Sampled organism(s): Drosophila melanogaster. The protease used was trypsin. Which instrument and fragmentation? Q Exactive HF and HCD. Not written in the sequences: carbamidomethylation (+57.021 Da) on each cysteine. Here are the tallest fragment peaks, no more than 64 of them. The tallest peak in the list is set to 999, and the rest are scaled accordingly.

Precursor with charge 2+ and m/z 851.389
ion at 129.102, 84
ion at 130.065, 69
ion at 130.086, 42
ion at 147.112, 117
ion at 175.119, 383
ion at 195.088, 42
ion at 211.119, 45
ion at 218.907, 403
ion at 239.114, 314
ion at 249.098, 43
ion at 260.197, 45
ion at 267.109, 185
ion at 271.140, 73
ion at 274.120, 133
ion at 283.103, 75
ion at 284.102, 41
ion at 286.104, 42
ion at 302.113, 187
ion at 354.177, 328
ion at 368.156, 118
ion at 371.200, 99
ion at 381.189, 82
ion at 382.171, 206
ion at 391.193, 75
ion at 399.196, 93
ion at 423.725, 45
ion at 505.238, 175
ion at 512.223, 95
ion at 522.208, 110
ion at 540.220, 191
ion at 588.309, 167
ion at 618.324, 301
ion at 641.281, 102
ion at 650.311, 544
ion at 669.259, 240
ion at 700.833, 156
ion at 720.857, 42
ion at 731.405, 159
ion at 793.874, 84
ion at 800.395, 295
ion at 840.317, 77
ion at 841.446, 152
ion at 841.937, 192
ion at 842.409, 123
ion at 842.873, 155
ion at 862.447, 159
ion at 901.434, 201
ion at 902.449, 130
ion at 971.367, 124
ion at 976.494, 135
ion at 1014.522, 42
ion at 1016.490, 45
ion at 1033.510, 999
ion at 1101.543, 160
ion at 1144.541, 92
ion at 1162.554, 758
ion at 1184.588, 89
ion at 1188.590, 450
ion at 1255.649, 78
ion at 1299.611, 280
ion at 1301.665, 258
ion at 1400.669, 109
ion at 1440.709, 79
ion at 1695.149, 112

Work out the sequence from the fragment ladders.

With a charge of 2+, the precursor at m/z 851.389 amounts to 1700.763 Da as a neutral molecule.

From a start of water plus a proton (19.018), the y ions read from the C-terminal end:
y1 175.119: +156.101 = R
y3 391.193: +216.074 = maybe D + T, or E + S; order not shown
y4 505.238: +114.045 = N
y5 618.324: +113.086 = L/I
y6 731.405: +113.081 = L/I
y7 862.447: +131.042 = M
y8 976.494: +114.047 = N
y9 1033.510: +57.016 = G
y10 1162.554: +129.044 = E
y11 1299.611: +137.057 = H
y12 1400.669: +101.058 = T
Mass difference, last y ion to MH+: 301.10 = maybe D + W; order not shown

b ions, from the N-terminus, starting at a proton (1.007):
b2 302.113: +301.106 = maybe D + W; order not shown
b4 540.220: +238.107 = maybe H + T; order not shown
b5 669.259: +129.039 = E
b 971.367: +302.108 = a stretch that the mass alone does not identify

These singly charged ions give only part of the sequence: <gap 301.106>THEGNMLLN<gap 216.074>R. L stands for leucine or isoleucine, which have the same mass.

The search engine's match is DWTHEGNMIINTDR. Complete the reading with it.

301.106: DW, 301.106 by calculation
216.074: TD, 216.075 by calculation
Its calculated mass is 1700.758 Da, and the precursor gives 1700.763.

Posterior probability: 99%
Fragment ions:
mz,ion
1033.510,y9
1162.554,y10
650.311,y11^2+
175.119,y1
239.114,internal TH
618.324,y5
1299.611,y11
669.259,b5
540.220,b4
302.113,b2
267.109,internal HE
505.238,y4
862.447,y7
731.405,y6
700.833,y12^2+
842.873,precursor-NH3^2+
976.494,y8
274.120,a2
971.367,b8
368.156,internal THE
522.208,b4-H2O
1400.669,y12
512.223,a4
1144.541,y10-H2O
793.874,y13^2+
391.193,y3
1016.490,y9-NH3
211.119,internal TH-CO
249.098,internal HE-H2O
284.102,b2-H2O
Apparently also in the isolation window: QGGGVISSITPDENLGR (2+, m/z 850.44): b5 399.196, y5 588.309, y7 800.395, y8 901.434, y9 1014.522, y11 1188.590, y12 1301.665